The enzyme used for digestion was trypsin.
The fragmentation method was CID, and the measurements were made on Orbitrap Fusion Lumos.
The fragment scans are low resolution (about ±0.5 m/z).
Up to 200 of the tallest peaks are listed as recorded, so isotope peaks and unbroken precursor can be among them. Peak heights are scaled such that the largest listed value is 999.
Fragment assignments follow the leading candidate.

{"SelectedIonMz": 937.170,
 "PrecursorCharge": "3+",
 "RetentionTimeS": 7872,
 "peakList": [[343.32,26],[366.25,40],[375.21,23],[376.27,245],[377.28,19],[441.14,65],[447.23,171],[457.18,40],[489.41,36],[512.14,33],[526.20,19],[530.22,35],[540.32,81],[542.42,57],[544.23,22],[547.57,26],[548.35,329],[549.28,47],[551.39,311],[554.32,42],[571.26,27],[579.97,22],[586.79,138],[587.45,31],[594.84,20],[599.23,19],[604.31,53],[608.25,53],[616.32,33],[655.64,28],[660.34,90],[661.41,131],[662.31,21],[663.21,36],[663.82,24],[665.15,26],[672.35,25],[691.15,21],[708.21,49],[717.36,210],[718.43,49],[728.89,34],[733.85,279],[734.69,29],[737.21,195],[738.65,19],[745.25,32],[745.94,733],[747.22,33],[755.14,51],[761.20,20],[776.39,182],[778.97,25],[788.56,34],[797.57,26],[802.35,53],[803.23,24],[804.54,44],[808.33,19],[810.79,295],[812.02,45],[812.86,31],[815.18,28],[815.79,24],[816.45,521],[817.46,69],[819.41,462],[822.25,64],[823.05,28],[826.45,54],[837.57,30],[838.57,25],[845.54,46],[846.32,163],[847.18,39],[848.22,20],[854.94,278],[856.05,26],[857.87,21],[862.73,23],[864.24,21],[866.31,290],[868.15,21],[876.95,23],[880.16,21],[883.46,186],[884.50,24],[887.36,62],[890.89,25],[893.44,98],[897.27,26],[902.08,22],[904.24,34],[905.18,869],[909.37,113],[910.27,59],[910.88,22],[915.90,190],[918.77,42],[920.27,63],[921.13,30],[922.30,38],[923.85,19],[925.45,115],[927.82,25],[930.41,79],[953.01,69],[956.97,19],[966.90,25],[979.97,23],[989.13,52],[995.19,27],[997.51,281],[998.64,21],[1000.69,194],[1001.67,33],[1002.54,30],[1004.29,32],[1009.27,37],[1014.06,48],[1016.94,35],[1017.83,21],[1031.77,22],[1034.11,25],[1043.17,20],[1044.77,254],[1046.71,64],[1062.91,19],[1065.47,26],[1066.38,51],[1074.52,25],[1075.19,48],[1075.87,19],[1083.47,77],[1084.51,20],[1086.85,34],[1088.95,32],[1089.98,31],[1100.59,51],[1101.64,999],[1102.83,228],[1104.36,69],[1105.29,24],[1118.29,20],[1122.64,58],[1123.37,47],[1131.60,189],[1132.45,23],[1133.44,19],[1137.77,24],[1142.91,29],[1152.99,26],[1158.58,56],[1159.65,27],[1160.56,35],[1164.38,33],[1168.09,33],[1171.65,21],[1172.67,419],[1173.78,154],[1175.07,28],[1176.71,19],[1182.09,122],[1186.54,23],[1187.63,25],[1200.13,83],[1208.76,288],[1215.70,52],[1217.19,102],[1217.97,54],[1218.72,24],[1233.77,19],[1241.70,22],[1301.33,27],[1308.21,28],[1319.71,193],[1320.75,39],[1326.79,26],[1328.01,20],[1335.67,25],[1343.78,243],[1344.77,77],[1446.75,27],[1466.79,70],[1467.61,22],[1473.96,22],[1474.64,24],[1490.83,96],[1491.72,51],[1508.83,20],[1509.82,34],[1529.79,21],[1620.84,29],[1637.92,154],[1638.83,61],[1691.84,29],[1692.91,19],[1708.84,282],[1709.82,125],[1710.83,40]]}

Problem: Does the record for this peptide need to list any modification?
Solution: Modified: yes (a TMT 6/10/11-plex tag on the N-terminus, oxidation on M13 and a TMT 6/10/11-plex tag on K22).

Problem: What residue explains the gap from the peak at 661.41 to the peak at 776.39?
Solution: Spacing 114.98 -> aspartate (D), residue mass 115.03.

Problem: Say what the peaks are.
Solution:
ion	m/z
y8 or b8	1101.64
b12++	745.94
b5	816.45
b13++	819.41
y9	1172.67
y3	548.35
y8++ or b8++	551.39
b21-H2O++	1208.76
y14 or b14	1708.84
y17++	997.51
y11++	733.85
y14++ or b14++	854.94
y1	376.27
b11	1343.78
b4	717.36
y10	1319.71
b19++	1131.60
y15++	883.46
y5	776.39
y2	447.23
b13	1637.92
y9 isotope	1173.78
y9++	586.79
y4	661.41
b20++	1182.09
b12	1490.83
y10++	660.34
b11 isotope	1344.77
y11	1466.79
b13 isotope	1638.83
b9	1158.58
b3	604.31
b10	1215.70
b12 isotope	1491.72
b4 isotope	718.43
y3 isotope	549.28
y10 isotope	1320.75
b9 isotope	1159.65
b1	343.32
y11 isotope	1467.61
y4 isotope	662.31
y1 isotope	377.28

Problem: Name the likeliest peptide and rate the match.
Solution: [TMT6plex]-INFLVNNGGGQFM[Oxidation]APVEDITAK[TMT6plex] (prob. 0.99)

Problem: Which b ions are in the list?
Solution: b1, b3, b4, b5, b9, b10, b11, b12, b13, b19 and b20.

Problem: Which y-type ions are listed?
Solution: y1, y2, y3, y4, y5, y9, y10, y11, y15 and y17.

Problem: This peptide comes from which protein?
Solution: Peroxisomal trans-2-enoyl-CoA reductase (Pecr, Q99MZ7), residues 101 to 122.